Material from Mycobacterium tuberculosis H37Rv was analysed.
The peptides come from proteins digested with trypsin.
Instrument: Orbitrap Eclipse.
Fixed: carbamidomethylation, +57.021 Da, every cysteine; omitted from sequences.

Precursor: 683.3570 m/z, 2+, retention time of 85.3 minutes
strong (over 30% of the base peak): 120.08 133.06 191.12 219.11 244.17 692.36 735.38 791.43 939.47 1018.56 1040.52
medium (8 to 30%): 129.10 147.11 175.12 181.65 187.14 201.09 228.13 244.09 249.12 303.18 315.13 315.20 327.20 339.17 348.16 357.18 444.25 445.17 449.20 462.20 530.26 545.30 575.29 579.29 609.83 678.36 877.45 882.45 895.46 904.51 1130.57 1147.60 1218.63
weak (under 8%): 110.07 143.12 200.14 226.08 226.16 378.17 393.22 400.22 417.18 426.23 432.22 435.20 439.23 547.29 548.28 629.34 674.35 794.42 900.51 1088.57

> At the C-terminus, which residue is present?
Residue: lysine (K).

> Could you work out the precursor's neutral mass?
The expression (m/z − 1.00728) × 2 evaluates to 1364.699 Da.

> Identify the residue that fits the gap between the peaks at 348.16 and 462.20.
Between the peaks lies a gap of 114.04, matching asparagine (N), for which the residue mass is 114.04.

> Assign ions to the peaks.
120.08 -> immonium F, 129.10 -> y1-H2O, 147.11 -> y1, 191.12 -> a2, 200.14 -> NL-CO internal, 201.09 -> AE internal, 219.11 -> b2, 226.08 -> EN-H2O internal, 226.16 -> y2-H2O, 228.13 -> NL internal, 244.09 -> EN internal, 244.17 -> y2, 249.12 -> FT internal, 315.13 -> AEN internal, 315.20 -> y3, 327.20 -> NLV internal, 339.17 -> ENL-H2O internal, 348.16 -> b3, 357.18 -> ENL internal, 378.17 -> FTE internal, 426.23 -> y4-H2O, 444.25 -> y4, 445.17 -> b4-NH3, 449.20 -> FTEA internal, 462.20 -> b4, 545.30 -> y5, 575.29 -> b5, 609.83 -> y11 2+, 674.35 -> b6, 692.36 -> y6, 791.43 -> y7, 904.51 -> y8, 1018.56 -> y9, 1130.57 -> y10-NH3, 1147.60 -> y10, 1218.63 -> y11

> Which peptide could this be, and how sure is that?
FAENLVFTEAPK
Estimated probability: 99%

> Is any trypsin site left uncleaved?
The peptide contains none.

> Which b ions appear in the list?
b2, b3, b4, b5 and b6.